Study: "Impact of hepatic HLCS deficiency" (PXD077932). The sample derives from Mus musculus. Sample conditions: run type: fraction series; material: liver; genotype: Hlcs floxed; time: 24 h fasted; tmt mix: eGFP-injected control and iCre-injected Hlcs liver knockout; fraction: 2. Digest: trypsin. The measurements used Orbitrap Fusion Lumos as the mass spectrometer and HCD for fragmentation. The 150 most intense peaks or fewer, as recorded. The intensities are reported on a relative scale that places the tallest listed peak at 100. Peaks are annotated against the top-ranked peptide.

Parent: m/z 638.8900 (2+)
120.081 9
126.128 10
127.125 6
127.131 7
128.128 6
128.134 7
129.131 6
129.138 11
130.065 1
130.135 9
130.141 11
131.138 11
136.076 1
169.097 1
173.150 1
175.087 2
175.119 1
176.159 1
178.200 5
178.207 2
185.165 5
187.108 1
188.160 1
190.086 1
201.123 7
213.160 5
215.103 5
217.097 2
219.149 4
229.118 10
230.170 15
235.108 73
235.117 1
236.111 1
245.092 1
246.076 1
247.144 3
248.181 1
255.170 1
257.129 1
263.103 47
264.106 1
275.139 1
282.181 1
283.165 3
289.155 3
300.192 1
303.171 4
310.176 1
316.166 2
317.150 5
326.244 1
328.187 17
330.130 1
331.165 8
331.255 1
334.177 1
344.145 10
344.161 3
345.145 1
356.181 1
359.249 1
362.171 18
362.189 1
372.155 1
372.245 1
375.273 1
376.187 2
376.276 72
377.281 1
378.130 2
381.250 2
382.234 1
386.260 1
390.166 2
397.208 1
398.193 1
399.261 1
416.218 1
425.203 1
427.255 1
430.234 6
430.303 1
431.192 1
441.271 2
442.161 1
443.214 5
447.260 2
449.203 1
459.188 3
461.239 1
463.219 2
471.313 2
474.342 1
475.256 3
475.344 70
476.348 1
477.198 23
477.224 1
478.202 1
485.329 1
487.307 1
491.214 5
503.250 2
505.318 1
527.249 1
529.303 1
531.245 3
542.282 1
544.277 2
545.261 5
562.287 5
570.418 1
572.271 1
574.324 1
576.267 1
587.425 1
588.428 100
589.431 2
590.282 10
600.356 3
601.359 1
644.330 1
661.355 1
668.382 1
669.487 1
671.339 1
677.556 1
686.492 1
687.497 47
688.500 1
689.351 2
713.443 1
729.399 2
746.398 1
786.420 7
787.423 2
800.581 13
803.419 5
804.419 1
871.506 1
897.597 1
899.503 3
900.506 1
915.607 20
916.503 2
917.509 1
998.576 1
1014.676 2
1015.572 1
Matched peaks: immonium F 120.081, reporter ion 126.128, reporter ion 127.125, reporter ion 127.131, reporter ion 128.128, reporter ion 128.134, reporter ion 129.131, reporter ion 129.138, reporter ion 130.135, reporter ion 130.141, reporter ion 131.138, LV-CO internal 185.165, VD-CO internal 187.108, DL-CO internal 201.123, LV internal 213.160, VD internal 215.103, FV-CO internal 219.149, DL internal 229.118, intact tag 230.170, a2 235.108, a2 iso1 236.111, b2-H2O 245.092, FV internal 247.144, b2 263.103, b2 iso1 264.106, LVL internal 326.244, VDL internal 328.187, a3 334.177, b3-H2O 344.161, y1-NH3 359.249, b3 362.171, y1 376.276, y1 iso1 377.281, VDLV internal 427.255, DLVL internal 441.271, a4 449.203, b4-H2O 459.188, FVDL internal 475.256, y2 475.344, y2 iso1 476.348, b4 477.198, b4 iso1 478.202, a5 562.287, y3-H2O 570.418, b5-H2O 572.271, y3 588.428, y3 iso1 589.431, b5 590.282, a6 661.355, y4-H2O 669.487, b6-H2O 671.339, y4 687.497, y4 iso1 688.500, b6 689.351, y5 800.581, y6-H2O 897.597, y6 915.607, y7 1014.676
Top hit: DFVDLVLVK(+229.16), probability 0.99
Mods: a TMT 6/10/11-plex tag on K9; Elemental formula: C58[13C]4H102N11[15N]O16; Precursor mass error: +1.0 ppm; Cleavages seen: 7 of 8; Precursor neutral mass: 1275.765 Da